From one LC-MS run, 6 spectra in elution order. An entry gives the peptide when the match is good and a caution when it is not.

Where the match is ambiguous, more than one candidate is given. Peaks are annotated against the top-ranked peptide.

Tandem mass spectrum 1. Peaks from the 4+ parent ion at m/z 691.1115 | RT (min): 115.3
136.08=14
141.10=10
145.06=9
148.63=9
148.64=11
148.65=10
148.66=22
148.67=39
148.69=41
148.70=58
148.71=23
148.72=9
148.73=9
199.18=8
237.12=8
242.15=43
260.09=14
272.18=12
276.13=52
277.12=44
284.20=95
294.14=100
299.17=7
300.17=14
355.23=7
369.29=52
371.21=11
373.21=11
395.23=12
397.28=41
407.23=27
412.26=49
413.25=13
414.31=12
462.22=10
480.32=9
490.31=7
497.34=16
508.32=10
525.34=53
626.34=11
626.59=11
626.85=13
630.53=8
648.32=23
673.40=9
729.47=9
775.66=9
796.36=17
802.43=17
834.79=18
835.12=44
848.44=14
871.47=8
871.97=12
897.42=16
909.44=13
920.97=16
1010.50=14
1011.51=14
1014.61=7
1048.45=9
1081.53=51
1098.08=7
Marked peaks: 835.12 -> y24+++ 13C, 648.32 -> y6, 834.79 -> y24+++, 802.43 -> y23+++, 920.97 -> y17++, 848.44 -> y8, 260.09 -> b3, 626.85 -> y24++++ 13C2, 626.34 -> y24++++, 626.59 -> y24++++ 13C, 462.22 -> y4, 145.06 -> b2, 1098.08 -> y21++
Interpretation: SGDPPLGALLAVEHVKDDVSISVEEGK
Probability: 0.75
Competing matches: none

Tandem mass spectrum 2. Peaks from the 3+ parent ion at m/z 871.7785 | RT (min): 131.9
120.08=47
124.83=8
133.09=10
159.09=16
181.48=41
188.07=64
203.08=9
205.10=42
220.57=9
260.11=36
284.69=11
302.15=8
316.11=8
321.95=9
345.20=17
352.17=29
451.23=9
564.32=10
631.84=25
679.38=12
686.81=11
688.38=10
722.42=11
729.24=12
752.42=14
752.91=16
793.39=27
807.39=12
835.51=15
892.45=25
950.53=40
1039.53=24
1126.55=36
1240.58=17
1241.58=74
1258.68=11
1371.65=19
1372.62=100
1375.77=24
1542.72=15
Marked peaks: 120.08 -> imm. F, 205.10 -> y1, 950.53 -> b9, 352.17 -> y2, 631.84 -> b12++, 1375.77 -> b13, 159.09 -> imm. W, 835.51 -> b8, 752.42 -> b14++, 679.38 -> b13-H2O++, 722.42 -> b7, 688.38 -> b13++
Interpretation: VTSAIHLIDPNTLQVADIDGSTFW
Probability: 0.90
Competing matches: none
Mass error: +0.5 ppm | Peptide ends: one end was not made by the enzyme

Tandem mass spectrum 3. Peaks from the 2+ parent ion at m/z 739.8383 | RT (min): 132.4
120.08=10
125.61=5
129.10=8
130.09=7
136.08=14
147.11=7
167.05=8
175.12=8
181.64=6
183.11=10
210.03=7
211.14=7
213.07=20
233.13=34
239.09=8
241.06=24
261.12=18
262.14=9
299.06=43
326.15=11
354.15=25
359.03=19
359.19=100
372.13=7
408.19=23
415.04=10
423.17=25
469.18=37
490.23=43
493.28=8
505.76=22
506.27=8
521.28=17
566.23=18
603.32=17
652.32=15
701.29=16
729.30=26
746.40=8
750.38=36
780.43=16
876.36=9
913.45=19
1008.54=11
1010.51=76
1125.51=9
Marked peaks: 359.19 -> y3, 1010.51 -> y8, 490.23 -> y4, 469.18 -> b4, 750.38 -> y6, 233.13 -> internal PY-CO, 729.30 -> b6, 354.15 -> b3, 241.06 -> b2, 408.19 -> internal PYF, 505.76 -> y8++, 213.07 -> a2, 913.45 -> y7, 261.12 -> internal PY, 566.23 -> b5, 603.32 -> y5, 521.28 -> internal PYFI, 701.29 -> a6, 652.32 -> internal PYFIM, 136.08 -> imm. Y, 326.15 -> a3, 120.08 -> imm. F, 876.36 -> b7, 262.14 -> y2, 129.10 -> y1-H2O, 147.11 -> y1, 211.14 -> internal PL, 130.09 -> y1-NH3
Interpretation: C[+39.9949]PLDPYFIMPDK
Probability: 0.75
Competing matches: none

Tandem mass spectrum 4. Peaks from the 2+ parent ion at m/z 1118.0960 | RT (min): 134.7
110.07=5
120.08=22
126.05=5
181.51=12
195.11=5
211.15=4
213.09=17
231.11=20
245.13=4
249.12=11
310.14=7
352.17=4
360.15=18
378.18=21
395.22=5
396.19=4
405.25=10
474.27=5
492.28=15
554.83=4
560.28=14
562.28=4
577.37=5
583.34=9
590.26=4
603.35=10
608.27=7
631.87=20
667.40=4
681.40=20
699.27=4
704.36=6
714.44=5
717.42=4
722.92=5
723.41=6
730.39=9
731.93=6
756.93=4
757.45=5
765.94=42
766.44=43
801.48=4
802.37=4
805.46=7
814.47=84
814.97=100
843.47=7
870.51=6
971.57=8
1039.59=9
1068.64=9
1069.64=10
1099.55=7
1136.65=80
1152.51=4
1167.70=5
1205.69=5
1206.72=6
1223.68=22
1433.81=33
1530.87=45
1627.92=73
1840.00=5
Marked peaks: 814.97 -> y16++ 13C, 814.47 -> y16++, 1136.65 -> y11, 1627.92 -> y16, 1530.87 -> y15, 766.44 -> y15++ 13C, 765.94 -> y15++, 1433.81 -> y14, 120.08 -> imm. F, 1223.68 -> y12, 378.18 -> b3-H2O, 231.11 -> b2-H2O, 360.15 -> internal FPD, 213.09 -> internal PD, 492.28 -> internal PPPLS, 560.28 -> y5, 249.12 -> b2, 405.25 -> internal PPPL, 1039.59 -> y10, 730.39 -> y7, 843.47 -> y8, 310.14 -> internal PDP, 608.27 -> b5, 805.46 -> y16-H2O++, 1099.55 -> b10, 1840.00 -> y18, 577.37 -> internal PPVLGL, 195.11 -> internal PP, 110.07 -> imm. H, 756.93 -> y15-H2O++, 396.19 -> b3, 245.13 -> internal FP, 590.26 -> b5-H2O, 211.15 -> internal PL, 802.37 -> b7
Interpretation: FTFPDPPPLSPPVLGLHGVTF
Probability: 0.99
Competing matches: none
Mass error: -0.1 ppm | Peptide ends: one end was not made by the enzyme

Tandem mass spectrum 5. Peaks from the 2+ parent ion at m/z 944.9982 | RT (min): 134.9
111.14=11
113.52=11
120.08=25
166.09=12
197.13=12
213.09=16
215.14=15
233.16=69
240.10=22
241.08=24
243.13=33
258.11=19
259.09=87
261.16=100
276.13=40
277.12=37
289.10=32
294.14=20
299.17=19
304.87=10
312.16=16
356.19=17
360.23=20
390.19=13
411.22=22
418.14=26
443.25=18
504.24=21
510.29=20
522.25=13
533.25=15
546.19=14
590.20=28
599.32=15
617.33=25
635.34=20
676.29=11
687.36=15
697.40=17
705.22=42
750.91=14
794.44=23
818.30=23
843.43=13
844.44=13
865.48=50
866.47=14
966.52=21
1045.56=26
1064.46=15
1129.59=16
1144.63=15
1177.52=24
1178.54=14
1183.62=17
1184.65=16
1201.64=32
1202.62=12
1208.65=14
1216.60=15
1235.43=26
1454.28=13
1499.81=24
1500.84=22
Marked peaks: 259.09 -> y2-H2O, 1201.64 -> b12, 1045.56 -> b10, 617.33 -> b6-H2O, 1499.81 -> b15, 635.34 -> b6, 1183.62 -> b12-H2O, 1144.63 -> b11, 844.44 -> y8, 390.19 -> y3
Interpretation: LGLSYTPLAEVGLNALEE
Probability: 0.75
Competing matches: none

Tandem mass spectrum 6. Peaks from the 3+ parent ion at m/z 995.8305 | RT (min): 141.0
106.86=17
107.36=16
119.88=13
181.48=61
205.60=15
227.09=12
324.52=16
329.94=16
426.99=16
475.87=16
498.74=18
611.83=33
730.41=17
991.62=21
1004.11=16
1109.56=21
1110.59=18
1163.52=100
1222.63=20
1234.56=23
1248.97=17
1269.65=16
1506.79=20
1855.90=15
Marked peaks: 1163.52 -> y11, 611.83 -> b10++, 1234.56 -> y12, 1109.56 -> b9, 1222.63 -> b10, 1506.79 -> b14, 498.74 -> b8++
Interpretation: RYAETLFDILVAGGMLAPGGTLADDMMR isolated at M+1
Probability: 0.60
Competing matches: none

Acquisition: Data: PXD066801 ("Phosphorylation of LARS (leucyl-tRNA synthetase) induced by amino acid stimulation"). Sample: Homo sapiens. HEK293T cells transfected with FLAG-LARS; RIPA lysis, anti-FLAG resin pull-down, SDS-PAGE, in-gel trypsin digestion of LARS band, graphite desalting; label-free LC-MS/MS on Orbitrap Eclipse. Sample details: strain: HEK293T; material: cells; genotype: overexpression of FLAG-tagged LARS; extract: anti-FLAG affinity purification, in-gel digest of LARS band. Peptides were produced with trypsin as the protease. Data were collected on Orbitrap Eclipse.